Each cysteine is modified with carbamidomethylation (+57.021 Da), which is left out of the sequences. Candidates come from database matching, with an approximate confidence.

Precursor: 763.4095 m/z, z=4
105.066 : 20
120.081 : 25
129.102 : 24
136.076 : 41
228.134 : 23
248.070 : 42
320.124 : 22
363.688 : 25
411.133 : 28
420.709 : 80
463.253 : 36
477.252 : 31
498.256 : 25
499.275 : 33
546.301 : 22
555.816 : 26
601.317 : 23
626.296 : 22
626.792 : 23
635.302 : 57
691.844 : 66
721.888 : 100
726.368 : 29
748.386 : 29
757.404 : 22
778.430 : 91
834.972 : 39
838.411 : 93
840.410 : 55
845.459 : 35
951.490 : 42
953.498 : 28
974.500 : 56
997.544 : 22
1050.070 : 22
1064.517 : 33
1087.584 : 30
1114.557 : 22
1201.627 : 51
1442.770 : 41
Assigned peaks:
| m/z | ion |
|---|---|
| 120.081 | Imm-F |
| 228.134 | int. NI |
| 363.688 | b6^2 |
| 420.709 | b7^2 |
| 477.252 | b8^2 |
| 498.256 | b4 |
| 546.301 | y5 |
| 601.317 | y11^2 |
| 626.296 | b11-H2O^2 |
| 626.792 | b11-NH3^2 |
| 635.302 | b11^2 |
| 691.844 | b12^2 |
| 721.888 | y14^2 |
| 726.368 | b6 |
| 748.386 | b13^2 |
| 778.430 | y15^2 |
| 834.972 | y16^2 |
| 840.410 | b7 |
| 845.459 | y8 |
| 953.498 | b8 |
| 974.500 | y9 |
| 997.544 | y19-NH3^2 |
| 1087.584 | y10 |
| 1201.627 | y11 |
| 1442.770 | y14 |
Best hit: FRGHLDNISNN[+0.9840]LLIGAINIENGKANSVR - 50% / FRGHLDNISN[+0.9840]NLLIGAINIENGKANSVR - 40%
The doubt is over which residue is modified.
Species: Homo sapiens

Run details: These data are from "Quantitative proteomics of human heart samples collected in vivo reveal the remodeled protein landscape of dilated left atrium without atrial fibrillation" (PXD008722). Origin (species): Homo sapiens. Proteolysis: trypsin. Peptides were fragmented with HCD and the spectra were recorded on Q Exactive.